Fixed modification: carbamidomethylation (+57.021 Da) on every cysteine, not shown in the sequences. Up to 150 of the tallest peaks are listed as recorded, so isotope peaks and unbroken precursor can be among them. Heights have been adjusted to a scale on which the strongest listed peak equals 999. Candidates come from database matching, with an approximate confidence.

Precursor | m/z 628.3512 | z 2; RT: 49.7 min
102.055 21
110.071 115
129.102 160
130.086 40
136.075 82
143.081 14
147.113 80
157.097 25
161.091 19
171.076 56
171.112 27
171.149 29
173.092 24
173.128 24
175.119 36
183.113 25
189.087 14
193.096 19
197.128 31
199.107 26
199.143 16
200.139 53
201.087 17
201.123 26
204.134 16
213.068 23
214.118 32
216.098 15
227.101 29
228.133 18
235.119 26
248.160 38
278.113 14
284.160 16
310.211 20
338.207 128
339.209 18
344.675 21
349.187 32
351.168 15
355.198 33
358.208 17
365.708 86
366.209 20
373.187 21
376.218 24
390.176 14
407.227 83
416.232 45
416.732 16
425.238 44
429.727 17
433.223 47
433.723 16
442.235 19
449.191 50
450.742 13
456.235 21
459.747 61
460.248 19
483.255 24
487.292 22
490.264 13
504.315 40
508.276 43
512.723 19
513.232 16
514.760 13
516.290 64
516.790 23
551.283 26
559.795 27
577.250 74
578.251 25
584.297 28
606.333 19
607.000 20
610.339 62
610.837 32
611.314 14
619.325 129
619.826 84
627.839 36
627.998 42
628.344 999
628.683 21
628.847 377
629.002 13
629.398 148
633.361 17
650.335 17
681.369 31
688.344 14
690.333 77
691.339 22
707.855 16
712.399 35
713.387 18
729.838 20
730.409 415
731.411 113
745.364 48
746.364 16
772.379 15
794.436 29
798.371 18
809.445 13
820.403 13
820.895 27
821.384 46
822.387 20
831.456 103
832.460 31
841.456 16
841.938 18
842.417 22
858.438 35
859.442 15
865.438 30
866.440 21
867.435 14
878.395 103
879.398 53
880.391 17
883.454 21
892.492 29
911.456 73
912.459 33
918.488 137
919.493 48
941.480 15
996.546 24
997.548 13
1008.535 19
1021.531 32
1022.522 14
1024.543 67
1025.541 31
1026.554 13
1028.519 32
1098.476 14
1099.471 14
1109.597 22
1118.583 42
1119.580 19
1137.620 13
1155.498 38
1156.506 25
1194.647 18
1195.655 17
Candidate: [Gln->pyro-Glu]-QILSTPEKQTK (prob. 99%)
Modifications: cyclisation to pyroglutamate on the N-terminus
Molecular formula: C55H94N14O19
Explained intensity: 51%
Bonds covered: 9 of 10
Identified fragments:
102.055,Imm-E
129.102,y1-H2O
130.086,y1-NH3
147.113,y1
197.128,a2
248.160,y2
310.211,a3
338.207,b3
339.209,b3 13C
355.198,internal-PEK
358.208,y3-H2O
365.708,y6²⁺
366.209,y6²⁺ 13C
376.218,y3
407.227,b4-H2O
416.232,y7²⁺
416.732,y7²⁺ 13C
425.238,b4
450.742,y8-H2O²⁺
459.747,y8²⁺
460.248,y8²⁺ 13C
483.255,internal-PEKQ
504.315,y4
508.276,b5-H2O
516.290,y9²⁺
516.790,y9²⁺ 13C
628.344,prec²⁺
628.847,prec²⁺ 13C
633.361,y5
712.399,y6-H2O
713.387,y6-NH3
730.409,y6
731.411,y6 13C
831.456,y7
832.460,y7 13C
918.488,y8
919.493,y8 13C
1008.535,b9
Apparently also in the isolation window: AENERPTLIIGHTVM[Oxidation]GK/3 at m/z 628.00, with b2 201.087, y2 204.134, y3 351.168, y5 551.283, y6 688.344, y7 745.364, b7 798.371, b8 911.456, b9 1024.543, b10 1137.620, b11 1194.647

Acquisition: The digestion used trypsin. Instrument and fragmentation method: Orbitrap Exploris 480, HCD.